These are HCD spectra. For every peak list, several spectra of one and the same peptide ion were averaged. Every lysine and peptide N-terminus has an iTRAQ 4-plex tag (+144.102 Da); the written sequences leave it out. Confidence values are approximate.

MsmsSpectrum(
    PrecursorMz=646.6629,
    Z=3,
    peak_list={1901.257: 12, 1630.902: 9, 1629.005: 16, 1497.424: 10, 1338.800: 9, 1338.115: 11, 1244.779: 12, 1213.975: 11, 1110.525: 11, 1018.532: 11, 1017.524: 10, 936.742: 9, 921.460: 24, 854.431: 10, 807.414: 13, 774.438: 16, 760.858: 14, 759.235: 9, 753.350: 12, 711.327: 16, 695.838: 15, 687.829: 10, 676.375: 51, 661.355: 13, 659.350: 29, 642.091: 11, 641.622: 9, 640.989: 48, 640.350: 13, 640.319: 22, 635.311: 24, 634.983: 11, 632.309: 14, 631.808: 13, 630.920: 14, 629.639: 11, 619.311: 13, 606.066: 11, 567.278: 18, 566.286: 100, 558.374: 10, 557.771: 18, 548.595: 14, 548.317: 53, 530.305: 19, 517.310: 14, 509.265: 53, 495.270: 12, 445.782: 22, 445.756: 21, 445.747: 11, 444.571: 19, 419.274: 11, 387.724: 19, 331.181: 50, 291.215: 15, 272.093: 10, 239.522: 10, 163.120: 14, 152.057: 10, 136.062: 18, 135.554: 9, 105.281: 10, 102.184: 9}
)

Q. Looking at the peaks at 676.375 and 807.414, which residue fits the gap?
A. Gap of 131.039 observed, consistent with residue mass 131.040 for methionine (M).

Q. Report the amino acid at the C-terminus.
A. Lysine, symbol K.

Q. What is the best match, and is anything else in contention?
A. IHHEINENMQEQK, probability 99%

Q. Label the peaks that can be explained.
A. y1 = 291.215, b4^2 = 331.181, b5^2 = 387.724, y2 = 419.274, b7^2 = 509.265, y3-H2O = 530.305, y3 = 548.317, b8-NH3^2 = 557.771, b8^2 = 566.286, b9^2 = 631.808, b9^2+i = 632.309, precursor-NH3^3 = 640.989, y4-NH3 = 659.350, b4 = 661.355, y4 = 676.375, b10^2 = 695.838, b5 = 774.438, y5 = 807.414, y6 = 921.460, b7 = 1017.524, b7+i = 1018.532

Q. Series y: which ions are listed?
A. y1, y2, y3, y4, y5 and y6.

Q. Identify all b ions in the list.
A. b4, b5, b7, b8, b9 and b10.